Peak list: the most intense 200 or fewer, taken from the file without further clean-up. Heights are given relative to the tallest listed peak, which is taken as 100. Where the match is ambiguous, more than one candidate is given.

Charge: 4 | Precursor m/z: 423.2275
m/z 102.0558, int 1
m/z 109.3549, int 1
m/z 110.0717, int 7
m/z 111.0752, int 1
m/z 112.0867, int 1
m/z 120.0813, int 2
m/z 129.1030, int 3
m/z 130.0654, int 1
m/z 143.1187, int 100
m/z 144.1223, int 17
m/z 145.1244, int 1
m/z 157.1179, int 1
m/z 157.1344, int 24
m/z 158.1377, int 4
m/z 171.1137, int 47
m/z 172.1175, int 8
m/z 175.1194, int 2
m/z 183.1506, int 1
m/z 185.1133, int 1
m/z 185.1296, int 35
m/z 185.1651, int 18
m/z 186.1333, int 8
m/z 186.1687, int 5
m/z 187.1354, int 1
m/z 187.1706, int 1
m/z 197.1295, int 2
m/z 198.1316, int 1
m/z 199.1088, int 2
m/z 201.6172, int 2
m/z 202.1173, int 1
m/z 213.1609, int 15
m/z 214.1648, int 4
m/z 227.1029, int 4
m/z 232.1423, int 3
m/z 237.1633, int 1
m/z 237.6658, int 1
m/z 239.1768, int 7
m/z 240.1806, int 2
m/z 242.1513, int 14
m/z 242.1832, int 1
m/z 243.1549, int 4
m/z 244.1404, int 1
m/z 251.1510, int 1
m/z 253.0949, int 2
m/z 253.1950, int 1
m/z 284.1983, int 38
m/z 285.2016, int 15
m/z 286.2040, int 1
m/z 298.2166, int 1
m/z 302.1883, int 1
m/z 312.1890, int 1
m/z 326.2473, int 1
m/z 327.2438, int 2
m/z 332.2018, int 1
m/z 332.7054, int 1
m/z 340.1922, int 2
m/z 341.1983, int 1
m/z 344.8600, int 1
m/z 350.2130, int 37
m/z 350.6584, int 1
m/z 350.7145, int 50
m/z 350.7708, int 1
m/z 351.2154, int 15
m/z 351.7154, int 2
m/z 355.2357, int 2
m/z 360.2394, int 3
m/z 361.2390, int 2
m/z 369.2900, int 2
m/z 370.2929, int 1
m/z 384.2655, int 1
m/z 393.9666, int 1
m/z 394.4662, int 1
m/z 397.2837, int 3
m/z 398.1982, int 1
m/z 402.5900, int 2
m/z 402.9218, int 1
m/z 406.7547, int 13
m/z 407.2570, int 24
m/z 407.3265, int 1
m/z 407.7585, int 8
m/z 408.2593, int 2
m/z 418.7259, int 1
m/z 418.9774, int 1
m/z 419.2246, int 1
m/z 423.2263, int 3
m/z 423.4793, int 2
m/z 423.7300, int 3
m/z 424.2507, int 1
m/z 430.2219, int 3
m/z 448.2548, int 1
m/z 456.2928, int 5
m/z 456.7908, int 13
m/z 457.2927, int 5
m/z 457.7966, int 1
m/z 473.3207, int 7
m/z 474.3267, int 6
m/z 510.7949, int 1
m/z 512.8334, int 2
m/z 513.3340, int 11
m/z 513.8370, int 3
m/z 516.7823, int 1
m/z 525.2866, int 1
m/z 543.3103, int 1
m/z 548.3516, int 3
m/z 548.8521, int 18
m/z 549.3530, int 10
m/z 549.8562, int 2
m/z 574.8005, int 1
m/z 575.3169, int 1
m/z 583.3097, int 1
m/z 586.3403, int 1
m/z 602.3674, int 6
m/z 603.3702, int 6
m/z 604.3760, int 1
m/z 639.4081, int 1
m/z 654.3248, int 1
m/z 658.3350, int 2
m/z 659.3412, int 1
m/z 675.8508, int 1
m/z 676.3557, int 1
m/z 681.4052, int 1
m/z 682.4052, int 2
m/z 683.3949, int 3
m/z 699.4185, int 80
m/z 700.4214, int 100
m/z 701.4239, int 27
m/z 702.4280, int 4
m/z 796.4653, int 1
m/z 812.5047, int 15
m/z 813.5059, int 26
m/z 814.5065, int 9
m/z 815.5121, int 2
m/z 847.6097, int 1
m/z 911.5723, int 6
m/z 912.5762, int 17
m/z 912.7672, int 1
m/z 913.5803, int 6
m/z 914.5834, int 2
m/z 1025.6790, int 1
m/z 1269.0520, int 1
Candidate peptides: {"RSWLDHLKEANIHA": "fairly high"}
Backbone bonds with an ion: 8 of 13
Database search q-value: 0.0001
Source protein: 4Fe-4S ferredoxin iron-sulfur binding domain protein (DEACI_1093, A0A8S0X421)
Taxon: Acididesulfobacillus acetoxydans
Precursor neutral mass: 1688.881 Da
Labelled peaks:
* 340.1922 = y3
* 525.2866 = y5
* 654.3248 = y6
* 448.2548 = y8++
* 516.7823 = y9++
* 344.8600 = y9+++
* 244.1404 = b2
* 430.2219 = b3
* 543.3103 = b4
* 658.3350 = b5
* 398.1982 = b6++
* 583.3097 = b9++
* 675.8508 = b11++
* 574.8005 = b9-NH3++
* 418.7259 = p-H2O++++
* 418.9774 = p-NH3++++
* 423.2263 = p++++
* 102.0558 = imm E
* 110.0717 = imm H
* 112.0867 = imm R-NH3
* 111.0752 = imm H isotope
* 341.1983 = y3 isotope
* 419.2246 = p-NH3++++ isotope
* 423.4793 = p++++ isotope
* 423.7300 = p++++ 2nd isotope
* 659.3412 = b5 isotope
* 676.3557 = b11++ isotope
Probably mixed in: AVALVLPELKGR, 3+, precursor 422.61. Ions: b2 171.1137, y1 175.1194, y2 232.1423, b3 242.1513, b4 355.2357, y3 360.2394, y4 473.3207, y5 602.3674, y6 699.4185, y7 812.5047, y8 911.5723

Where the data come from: Sample: Acididesulfobacillus acetoxydans. Acididesulfobacillus acetoxydans, an acidophilic sulfate reducer, was grown with nitrate or sulfate as electron acceptor to find enzymes of dissimilatory nitrate reduction to ammonium. Comparative proteomics of four biological replicates per condition was performed. Experimental condition: strain: DSM 29876; material: cells; medium: anoxic basal medium with glycerol and yeast extract; time: mid-exponential phase; treatment: sulfate as electron acceptor (20 mM sulfate). Protease: trypsin. The instrument was Orbitrap Exploris 480, and the fragmentation method was HCD.